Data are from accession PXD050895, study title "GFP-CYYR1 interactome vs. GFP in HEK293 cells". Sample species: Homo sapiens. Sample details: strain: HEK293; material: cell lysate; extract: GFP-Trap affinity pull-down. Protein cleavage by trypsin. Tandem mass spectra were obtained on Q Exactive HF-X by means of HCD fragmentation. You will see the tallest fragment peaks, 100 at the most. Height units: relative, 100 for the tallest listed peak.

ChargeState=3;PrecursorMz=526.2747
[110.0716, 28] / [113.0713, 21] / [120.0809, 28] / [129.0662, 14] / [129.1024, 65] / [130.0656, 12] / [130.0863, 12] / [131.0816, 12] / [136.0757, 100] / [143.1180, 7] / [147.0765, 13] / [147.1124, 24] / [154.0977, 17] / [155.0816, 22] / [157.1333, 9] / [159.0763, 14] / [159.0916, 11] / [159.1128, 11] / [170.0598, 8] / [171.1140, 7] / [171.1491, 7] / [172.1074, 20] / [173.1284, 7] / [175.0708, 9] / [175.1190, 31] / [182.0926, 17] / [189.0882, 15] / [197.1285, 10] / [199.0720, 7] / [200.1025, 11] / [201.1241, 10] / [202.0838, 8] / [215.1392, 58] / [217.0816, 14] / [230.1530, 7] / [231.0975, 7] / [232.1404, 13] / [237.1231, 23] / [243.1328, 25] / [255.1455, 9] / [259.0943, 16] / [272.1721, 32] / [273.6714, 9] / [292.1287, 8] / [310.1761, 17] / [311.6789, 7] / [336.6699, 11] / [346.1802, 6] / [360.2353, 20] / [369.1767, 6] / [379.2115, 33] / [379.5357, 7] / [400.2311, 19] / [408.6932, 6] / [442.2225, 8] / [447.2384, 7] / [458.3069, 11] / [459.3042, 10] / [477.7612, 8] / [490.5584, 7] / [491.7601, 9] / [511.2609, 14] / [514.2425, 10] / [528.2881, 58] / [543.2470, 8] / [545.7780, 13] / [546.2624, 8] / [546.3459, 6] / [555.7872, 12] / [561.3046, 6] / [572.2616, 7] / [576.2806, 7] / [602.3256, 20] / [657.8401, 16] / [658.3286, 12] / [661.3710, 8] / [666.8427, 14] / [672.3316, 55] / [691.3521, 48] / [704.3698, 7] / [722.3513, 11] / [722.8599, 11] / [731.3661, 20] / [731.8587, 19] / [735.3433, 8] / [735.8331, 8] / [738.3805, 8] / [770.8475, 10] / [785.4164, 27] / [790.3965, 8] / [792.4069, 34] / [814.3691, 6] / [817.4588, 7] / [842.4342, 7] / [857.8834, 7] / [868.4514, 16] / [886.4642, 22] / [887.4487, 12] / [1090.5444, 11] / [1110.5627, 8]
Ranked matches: {"TGIREDITYQQPR": "confident"}
Mods: none
Intensity explained: 33%
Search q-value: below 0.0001
Protein's organism: Homo sapiens
Order not fixed by the main ion series: I3-D6
Identified fragments:
ion	m/z
y1+	175.1190
y2+	272.1721
y3+	400.2311
y4+	528.2881
y5+	691.3521
y5++	346.1802
y6+	792.4069
y12++	738.3805
b2+	159.0763
b6+	672.3316
b6++	336.6699
b7+	785.4164
b8+	886.4642
y2-NH3+	255.1455
y4-NH3+	511.2609
b8-H2O+	868.4514
a2+	131.0816
Y immonium	136.0757